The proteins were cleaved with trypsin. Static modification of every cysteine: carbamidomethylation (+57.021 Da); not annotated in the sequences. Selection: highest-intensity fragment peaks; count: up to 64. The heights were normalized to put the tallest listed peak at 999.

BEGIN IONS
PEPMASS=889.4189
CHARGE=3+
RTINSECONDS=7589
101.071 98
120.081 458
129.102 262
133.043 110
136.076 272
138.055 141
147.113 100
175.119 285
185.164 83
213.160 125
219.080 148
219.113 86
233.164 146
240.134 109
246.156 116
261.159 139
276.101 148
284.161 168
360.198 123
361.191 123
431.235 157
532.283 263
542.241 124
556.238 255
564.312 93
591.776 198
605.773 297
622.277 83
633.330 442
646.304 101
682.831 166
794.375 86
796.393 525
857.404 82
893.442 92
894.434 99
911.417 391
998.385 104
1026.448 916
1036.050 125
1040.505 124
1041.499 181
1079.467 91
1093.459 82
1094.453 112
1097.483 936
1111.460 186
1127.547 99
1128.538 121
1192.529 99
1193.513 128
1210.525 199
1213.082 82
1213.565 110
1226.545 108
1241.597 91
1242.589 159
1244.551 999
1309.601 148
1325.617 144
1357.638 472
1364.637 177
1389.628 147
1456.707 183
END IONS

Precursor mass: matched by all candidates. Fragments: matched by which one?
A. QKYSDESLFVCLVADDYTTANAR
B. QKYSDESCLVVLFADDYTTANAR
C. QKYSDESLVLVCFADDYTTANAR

Choice B (QKYSDESCLVVLFADDYTTANAR).

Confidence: very strong
Marked peaks: 101.071 [a1+], 120.081 [b2-H2O++], 133.043 [immonium C(cam)], 136.076 [immonium Y], 175.119 [y1+], 185.164 [LV-CO internal], 213.160 [LV internal], 219.113 [FA internal], 233.164 [LF-CO internal], 240.134 [b2-NH3+], 246.156 [y2+], 261.159 [LF internal], 360.198 [y3+], 431.235 [y4+], 532.283 [y5+], 556.238 [b9++], 605.773 [b10++], 622.277 [b5+], 633.330 [y6+], 646.304 [b11-H2O++], 796.393 [y7+], 911.417 [y8+], 998.385 [b8+], 1026.448 [y9+], 1079.467 [y10-H2O+], 1093.459 [b9-H2O+], 1094.453 [b9-NH3+], 1097.483 [y10+], 1111.460 [b9+], 1192.529 [b10-H2O+], 1193.513 [b10-NH3+], 1226.545 [y11-H2O+], 1244.551 [y11+], 1309.601 [b11+], 1357.638 [y12+], 1456.707 [y13+]